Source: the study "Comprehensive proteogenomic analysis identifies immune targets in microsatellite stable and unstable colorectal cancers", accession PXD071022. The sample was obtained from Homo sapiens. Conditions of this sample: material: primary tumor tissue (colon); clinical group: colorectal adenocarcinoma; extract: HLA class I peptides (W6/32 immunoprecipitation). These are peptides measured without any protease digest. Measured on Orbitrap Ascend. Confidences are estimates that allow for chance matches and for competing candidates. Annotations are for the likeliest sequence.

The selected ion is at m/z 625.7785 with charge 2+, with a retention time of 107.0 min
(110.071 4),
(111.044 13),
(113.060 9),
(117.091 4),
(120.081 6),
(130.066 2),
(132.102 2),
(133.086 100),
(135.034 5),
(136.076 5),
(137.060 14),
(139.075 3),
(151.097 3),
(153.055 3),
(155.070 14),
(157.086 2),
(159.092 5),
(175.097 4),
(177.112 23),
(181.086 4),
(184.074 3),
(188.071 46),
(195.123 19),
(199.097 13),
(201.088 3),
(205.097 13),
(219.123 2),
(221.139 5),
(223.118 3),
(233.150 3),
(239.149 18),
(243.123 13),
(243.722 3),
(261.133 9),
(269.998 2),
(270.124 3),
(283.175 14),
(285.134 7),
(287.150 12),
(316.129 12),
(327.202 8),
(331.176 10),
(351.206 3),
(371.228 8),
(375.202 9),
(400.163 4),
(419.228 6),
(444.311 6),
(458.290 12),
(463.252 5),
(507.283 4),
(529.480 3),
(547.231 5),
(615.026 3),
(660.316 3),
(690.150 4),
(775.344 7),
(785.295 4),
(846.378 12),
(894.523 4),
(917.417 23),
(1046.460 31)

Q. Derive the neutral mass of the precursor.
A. 1249.542 Da, obtained as 2 × (m/z − 1.00728).

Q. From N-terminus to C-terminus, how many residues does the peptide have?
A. It contains 10 residues.

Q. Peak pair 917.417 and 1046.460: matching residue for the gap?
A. Subtraction gives 129.043, which matches the residue mass of glutamate (E) (129.043).

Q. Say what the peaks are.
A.
| m/z | ion |
|---|---|
| 1046.460 | b9+ |
| 917.417 | b8+ |
| 205.097 | y1+ |
| 316.129 | y2-H2O+ |
| 846.378 | b7+ |
| 775.344 | b6+ |
| 285.134 | b2+ |
| 120.081 | imm. F |
| 159.092 | imm. W |
| 547.231 | b4+ |
| 110.071 | imm. H |
| 400.163 | b3+ |
| 660.316 | b5+ |

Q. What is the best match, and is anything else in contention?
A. FHDFIDAAEW (near certain)

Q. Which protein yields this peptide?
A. Deubiquitinating protein VCPIP1 (VCPIP1, Q96JH7), residues 257 to 266.

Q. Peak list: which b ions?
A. b2, b3, b4, b5, b6, b7, b8 and b9.

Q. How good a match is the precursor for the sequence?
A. The calculated m/z comes out at 625.7775, for an error of +1.6 ppm.